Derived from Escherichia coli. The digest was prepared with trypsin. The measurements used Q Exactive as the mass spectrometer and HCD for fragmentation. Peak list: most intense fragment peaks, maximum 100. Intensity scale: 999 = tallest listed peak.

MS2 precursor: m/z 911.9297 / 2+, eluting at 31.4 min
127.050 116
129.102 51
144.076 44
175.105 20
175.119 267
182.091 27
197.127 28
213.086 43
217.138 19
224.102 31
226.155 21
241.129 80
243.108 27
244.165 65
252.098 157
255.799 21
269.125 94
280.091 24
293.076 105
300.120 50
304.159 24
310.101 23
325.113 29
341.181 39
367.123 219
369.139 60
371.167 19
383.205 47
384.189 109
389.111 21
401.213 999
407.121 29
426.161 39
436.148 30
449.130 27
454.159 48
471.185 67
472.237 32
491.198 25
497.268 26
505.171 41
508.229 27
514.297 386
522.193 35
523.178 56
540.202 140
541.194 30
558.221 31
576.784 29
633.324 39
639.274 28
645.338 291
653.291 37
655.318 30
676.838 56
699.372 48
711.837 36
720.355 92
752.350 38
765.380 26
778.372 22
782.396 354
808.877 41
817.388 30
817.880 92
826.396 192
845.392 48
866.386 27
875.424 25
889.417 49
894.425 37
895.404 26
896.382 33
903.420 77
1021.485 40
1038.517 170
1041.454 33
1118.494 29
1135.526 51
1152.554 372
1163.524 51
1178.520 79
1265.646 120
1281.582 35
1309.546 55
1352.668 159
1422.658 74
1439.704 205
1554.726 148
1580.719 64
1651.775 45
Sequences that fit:
* [Carbamidomethyl]-NPDSSLNQQHMLPER, probability 60%
Neutral mass: 1821.845 Da
Explained peaks:
y1 175.119
y2 304.159
y3 401.213
y4 514.297
y5 645.338
y6 782.396
y8 1038.517
y9 1152.554
y9(2+) 576.784
y10 1265.646
y10(2+) 633.324
y11 1352.668
y11(2+) 676.838
y12 1439.704
y12(2+) 720.355
y13 1554.726
y14 1651.775
y14(2+) 826.396
b2 269.125
b4 471.185
b5 558.221
b9 1041.454
b10 1178.520
b11 1309.546
b12 1422.658
b12(2+) 711.837
y3-H2O 383.205
y3-NH3 384.189
y4-NH3 497.268
y6-NH3 765.380
y8-NH3 1021.485
y9-NH3 1135.526
y14-H2O(2+) 817.388
y14-NH3(2+) 817.880
b2-NH3 252.098
b3-NH3 367.123
b4-NH3 454.159
b5-H2O 540.202
b5-NH3 541.194
b6-H2O 653.291
b8-H2O 895.404
b8-NH3 896.382
a1 144.076
a2 241.129
p-NH3(2+) 903.420
int PD 213.086
int NQ 243.108
int PDS 300.120
int NQQ 371.167
int NQQH 508.229